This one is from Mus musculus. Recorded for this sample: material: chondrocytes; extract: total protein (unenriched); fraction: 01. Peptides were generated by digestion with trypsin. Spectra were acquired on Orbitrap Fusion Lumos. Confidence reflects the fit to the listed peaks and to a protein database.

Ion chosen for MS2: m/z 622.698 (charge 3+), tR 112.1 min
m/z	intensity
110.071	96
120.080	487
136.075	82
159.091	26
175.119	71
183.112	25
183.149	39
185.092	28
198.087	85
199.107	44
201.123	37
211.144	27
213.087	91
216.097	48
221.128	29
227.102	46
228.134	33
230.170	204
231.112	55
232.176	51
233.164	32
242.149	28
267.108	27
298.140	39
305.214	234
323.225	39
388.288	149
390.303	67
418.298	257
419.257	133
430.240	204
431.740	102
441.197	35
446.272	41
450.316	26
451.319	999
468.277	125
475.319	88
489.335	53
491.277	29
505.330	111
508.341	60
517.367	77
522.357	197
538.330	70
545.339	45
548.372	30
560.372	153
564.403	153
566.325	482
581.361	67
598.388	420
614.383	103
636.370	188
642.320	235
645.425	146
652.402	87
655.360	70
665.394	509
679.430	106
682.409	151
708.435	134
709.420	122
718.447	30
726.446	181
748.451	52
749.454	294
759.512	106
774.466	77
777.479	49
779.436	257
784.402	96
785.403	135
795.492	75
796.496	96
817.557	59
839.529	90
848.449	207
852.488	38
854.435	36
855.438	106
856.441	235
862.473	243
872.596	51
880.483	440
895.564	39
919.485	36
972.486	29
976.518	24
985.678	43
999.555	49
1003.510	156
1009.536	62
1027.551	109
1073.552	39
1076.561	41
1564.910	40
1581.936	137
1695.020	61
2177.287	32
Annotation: y1 451.319, b3 665.394, F immonium 120.080, b2 566.325, b5 880.483, y2 598.388, b4 779.436, b5-H2O 862.473, whole tag 305.214, y3 726.446, y3-H2O 708.435, b1 419.257, y3-NH3 709.420, b6 1027.551, y4 839.529, a2 538.330, y2-NH3 581.361, b6-H2O 1009.536, a6 999.555, a5 852.488
Peptide: [TMTpro]-NFVNTFIQFK[TMTpro]
Reliability: almost certain, 99%
Mods: a TMTpro tag on the N-terminus and a TMTpro tag on K10
Chemical formula: C77[13C]14H138N16[15N]4O21
Calculated monoisotopic mass: 1865.0697 Da
Explained intensity: 43%
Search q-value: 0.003
Protein: Chromodomain Y-like protein (Cdyl, Q9WTK2)
Species: Mus musculus
Measured neutral mass: 1865.072 Da
Stretches of unproven order: none